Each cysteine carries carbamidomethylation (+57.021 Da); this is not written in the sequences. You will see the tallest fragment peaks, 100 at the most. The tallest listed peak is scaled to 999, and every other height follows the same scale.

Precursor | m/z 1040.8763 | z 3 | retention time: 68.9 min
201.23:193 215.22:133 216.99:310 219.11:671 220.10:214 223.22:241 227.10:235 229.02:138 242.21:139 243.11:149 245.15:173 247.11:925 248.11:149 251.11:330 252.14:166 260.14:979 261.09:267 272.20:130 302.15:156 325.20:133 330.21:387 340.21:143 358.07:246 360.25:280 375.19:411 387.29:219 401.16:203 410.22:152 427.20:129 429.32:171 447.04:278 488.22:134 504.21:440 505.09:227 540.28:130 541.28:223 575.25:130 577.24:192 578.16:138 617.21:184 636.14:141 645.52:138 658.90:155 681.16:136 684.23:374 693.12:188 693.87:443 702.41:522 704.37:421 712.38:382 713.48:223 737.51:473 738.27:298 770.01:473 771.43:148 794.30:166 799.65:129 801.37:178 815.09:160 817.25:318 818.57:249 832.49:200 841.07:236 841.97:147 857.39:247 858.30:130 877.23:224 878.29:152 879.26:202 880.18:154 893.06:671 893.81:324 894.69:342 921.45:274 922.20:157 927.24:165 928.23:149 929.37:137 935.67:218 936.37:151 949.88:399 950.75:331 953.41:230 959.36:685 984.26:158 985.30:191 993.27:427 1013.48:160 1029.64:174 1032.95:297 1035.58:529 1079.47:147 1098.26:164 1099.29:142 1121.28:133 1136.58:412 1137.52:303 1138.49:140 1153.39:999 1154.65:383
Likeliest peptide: FVLSAGHGSALLYSMLHLSGFDLSIEDLK (confidence 0.99)
Modifications: none
Calculated monoisotopic mass: 3119.6002 Da
Error: +2.2 ppm
Cleavages seen: 17 of 28
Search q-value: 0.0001
From protein: Transketolase (tkt, P45694)
Residues: 61-89
Protein's organism: Bacillus subtilis
Order not fixed by the main ion series: F1-V2, S4-G6, G8-L12, M15-L16, F21-L23, L28-K29
Peaks accounted for: 219.11 a2; 243.11 y2-NH3; 247.11 b2; 260.14 y2; 360.25 b3; 375.19 y3; 504.21 y4; 540.28 y9++; 575.25 b6; 577.24 b12++; 617.21 y5; 658.90 b13++; 702.41 b14++; 704.37 y6; 712.38 b7; 713.48 b7 13C; 737.51 y13++; 893.06 b17++; 949.88 b18++; 993.27 b19++; 1079.47 y9; 1136.58 y10; 1137.52 y10 13C

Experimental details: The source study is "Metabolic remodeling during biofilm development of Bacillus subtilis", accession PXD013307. In terms of species, the sample is from Bacillus subtilis subsp. subtilis NCIB 3610 = ATCC 6051 = DSM 10. Recorded for this sample: strain: NCIB 3610; material: pellicle biofilm cells; time: 32 h. Digestion: trypsin. Fragmented by HCD. Fragment m/z values are accurate only to about 0.5.